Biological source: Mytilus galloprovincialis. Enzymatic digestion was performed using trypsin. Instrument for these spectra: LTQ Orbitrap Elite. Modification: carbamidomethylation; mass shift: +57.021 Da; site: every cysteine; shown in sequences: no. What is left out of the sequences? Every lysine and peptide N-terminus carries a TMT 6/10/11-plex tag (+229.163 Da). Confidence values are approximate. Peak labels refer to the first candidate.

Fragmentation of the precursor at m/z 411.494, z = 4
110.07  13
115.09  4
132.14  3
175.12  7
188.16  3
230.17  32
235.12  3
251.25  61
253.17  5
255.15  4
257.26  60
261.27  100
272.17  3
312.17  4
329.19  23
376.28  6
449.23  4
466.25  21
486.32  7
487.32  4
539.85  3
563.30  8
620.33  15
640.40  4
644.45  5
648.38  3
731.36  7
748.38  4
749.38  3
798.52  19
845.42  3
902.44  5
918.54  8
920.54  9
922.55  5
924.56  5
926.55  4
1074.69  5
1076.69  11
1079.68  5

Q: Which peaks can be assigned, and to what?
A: y1 +R at 175.12; y2 +P at 272.17; y3 +G at 329.19; y4 +H at 466.25; y5 +P at 563.30; y6 +G at 620.33; y7 +Q at 748.38; b2 +GK at 644.45; b4 +PG at 798.52; y2-NH3 at 255.15; y3-NH3 at 312.17; y4-NH3 at 449.23; y7-NH3 at 731.36; imm(H) at 110.07; tag ion at 230.17

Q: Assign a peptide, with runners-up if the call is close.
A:
- GKPGPQGPHGPR - 99%